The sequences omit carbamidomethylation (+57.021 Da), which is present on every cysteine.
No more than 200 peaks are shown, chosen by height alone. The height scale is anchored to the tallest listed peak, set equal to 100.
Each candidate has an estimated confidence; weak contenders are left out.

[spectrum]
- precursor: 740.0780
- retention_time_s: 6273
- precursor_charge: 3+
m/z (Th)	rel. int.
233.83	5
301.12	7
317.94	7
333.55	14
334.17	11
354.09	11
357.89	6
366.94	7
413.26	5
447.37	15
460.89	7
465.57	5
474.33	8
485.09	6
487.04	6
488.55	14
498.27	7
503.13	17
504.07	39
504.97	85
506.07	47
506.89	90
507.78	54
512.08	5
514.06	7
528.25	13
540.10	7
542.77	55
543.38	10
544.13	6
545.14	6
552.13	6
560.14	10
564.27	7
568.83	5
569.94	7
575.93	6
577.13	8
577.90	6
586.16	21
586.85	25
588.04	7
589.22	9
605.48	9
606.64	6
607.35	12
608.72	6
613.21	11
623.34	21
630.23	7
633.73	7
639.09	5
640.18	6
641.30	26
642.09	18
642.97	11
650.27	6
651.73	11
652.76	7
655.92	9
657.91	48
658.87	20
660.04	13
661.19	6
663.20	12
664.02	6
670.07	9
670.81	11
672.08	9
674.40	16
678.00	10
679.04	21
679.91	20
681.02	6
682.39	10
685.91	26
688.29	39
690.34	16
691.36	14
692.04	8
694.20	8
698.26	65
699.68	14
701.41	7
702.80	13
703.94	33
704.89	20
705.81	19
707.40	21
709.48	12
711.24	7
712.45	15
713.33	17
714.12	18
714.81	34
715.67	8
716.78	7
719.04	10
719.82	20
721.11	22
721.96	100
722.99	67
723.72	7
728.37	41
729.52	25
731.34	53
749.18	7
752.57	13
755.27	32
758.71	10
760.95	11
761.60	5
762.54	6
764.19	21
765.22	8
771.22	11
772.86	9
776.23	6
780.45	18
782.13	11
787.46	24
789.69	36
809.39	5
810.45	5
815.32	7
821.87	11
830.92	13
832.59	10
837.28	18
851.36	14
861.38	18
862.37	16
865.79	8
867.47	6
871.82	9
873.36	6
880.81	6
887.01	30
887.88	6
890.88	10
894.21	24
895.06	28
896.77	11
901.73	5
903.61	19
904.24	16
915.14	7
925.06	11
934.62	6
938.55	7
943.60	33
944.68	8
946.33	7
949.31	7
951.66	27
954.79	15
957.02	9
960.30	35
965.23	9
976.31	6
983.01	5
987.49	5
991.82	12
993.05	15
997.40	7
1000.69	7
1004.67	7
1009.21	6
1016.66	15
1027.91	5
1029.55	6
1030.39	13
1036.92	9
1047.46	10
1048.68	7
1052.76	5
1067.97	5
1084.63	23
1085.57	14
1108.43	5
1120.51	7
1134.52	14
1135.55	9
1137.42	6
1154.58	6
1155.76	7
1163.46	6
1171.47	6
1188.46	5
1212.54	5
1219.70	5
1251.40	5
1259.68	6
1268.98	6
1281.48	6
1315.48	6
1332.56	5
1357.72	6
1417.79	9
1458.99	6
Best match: DALLDLGYSVSPTVLDLLVSK 99%
Modified residues: none | Calculated monoisotopic mass: 2217.2144 Da | Precursor mass error: -1.0 ppm | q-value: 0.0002 | Measured neutral mass: 2217.212 Da | Residues the ladder does not order: D1-A2, S9-V10, D16-L17, S20-K21
Peak assignments: b4 at 413.26, b5 at 528.25, y10²⁺ at 542.77, b6-H2O at 623.34, b6 at 641.30, b13-H2O²⁺ at 657.91, y6 at 674.40, b7 at 698.26, y14²⁺ at 760.95, b15²⁺ at 772.86, y7 at 787.46, y15²⁺ at 789.69, b8 at 861.38, b17²⁺ at 887.01, y17²⁺ at 903.61, b18²⁺ at 943.60, y18²⁺ at 960.30, y9 at 987.49, b19²⁺ at 993.05, y19²⁺ at 1016.66, b10 at 1047.46, y10 at 1084.63, y10 isotope at 1085.57, b11 at 1134.52, b11 isotope at 1135.55, b13 at 1332.56, y13 at 1357.72

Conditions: The sample was digested using trypsin. Peptides were fragmented with CID. Fragment m/z values are accurate only to about 0.5.